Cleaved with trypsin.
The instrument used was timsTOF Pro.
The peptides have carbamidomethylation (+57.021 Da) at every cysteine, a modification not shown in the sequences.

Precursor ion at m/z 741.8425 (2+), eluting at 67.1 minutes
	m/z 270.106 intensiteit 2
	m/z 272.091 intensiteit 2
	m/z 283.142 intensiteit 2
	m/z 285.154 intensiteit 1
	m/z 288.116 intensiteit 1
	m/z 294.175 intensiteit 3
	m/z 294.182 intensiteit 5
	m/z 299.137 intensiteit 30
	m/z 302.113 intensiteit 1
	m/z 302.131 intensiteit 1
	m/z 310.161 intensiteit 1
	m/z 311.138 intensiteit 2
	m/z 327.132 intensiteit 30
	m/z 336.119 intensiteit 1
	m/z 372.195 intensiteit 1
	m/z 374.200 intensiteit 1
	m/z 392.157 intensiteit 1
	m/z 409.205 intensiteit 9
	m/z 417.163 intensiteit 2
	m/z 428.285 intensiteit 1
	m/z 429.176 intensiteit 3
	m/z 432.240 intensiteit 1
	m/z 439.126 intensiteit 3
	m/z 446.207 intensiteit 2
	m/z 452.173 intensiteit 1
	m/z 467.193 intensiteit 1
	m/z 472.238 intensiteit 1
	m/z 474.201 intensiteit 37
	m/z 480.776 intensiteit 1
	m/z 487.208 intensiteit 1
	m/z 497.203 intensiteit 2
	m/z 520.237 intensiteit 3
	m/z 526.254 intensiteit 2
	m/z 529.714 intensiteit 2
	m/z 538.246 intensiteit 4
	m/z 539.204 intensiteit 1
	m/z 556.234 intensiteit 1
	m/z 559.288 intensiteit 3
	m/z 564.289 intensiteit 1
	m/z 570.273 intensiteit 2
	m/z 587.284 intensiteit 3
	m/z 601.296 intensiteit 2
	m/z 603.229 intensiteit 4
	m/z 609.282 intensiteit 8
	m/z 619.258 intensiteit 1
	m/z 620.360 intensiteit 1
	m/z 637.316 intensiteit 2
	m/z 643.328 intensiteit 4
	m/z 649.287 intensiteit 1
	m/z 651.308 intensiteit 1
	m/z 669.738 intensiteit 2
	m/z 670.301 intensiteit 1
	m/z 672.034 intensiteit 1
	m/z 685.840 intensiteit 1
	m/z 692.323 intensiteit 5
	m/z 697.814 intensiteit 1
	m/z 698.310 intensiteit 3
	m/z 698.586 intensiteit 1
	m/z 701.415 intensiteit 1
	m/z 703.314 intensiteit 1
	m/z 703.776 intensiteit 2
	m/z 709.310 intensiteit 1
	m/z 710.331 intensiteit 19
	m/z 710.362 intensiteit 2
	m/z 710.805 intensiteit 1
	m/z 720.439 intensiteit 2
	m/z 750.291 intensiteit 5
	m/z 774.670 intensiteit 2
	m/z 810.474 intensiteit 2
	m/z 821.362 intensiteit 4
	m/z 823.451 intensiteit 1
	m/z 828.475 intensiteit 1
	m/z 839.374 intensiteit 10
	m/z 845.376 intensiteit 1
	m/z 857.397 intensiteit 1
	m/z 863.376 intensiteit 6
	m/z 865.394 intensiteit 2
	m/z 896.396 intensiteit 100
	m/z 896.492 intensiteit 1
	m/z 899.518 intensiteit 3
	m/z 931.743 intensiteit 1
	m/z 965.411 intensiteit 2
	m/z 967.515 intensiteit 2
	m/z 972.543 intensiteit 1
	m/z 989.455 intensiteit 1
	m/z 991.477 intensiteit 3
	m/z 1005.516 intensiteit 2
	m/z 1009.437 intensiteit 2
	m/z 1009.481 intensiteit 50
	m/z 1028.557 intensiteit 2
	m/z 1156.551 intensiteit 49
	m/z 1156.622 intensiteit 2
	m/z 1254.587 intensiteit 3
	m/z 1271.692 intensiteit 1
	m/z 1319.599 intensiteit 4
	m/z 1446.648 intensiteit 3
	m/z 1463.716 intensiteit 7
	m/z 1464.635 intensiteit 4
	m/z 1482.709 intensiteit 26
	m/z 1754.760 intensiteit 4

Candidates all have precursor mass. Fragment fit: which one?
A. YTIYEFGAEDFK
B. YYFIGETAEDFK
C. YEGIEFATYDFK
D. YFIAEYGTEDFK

Candidate B: YYFIGETAEDFK. b and y ions matched in the spectrum: 6 for A, 13 for B, 3 for C and 5 for D.

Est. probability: 99%
Peak labels:
ion	m/z
y(2) +FK	294.182
y(3) +D	409.205
y(4) +E	538.246
y(5) +A	609.282
y(6) +T	710.331
y(7) +E	839.374
y(8) +G	896.396
y(9) +I	1009.481
y(10) +F	1156.551
y(11) +Y	1319.599
b(2) +YY	327.132
b(3) +F	474.201
b(4) +I	587.284
y(4)-H2O	520.237
y(6)-H2O	692.323
y(7)-H2O	821.362
y(9)-H2O	991.477
y(11)-H2O 2+	651.308
a(2)	299.137
a(3)	446.207
a(4)	559.288
internal GET-H2O	270.106
internal YF-CO	283.142
internal GET	288.116
internal ETA	302.131
internal YF	311.138
internal TAED	417.163